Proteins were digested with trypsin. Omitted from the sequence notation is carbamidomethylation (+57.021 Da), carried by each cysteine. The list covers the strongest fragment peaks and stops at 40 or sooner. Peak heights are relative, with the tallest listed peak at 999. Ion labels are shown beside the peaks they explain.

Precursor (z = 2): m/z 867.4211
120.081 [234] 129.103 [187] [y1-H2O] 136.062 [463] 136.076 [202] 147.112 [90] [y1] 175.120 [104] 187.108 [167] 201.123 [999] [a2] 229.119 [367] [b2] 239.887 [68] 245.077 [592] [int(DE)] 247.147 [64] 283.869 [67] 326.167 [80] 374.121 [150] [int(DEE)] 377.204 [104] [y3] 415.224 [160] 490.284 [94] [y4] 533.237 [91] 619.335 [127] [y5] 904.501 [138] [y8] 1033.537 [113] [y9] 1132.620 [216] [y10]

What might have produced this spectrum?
{"DIDEEVETLAELTEK": "99%"}

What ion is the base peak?
The signal at m/z 201.123 is annotated a2: the first 2 residues (DI), charge 1+, minus CO.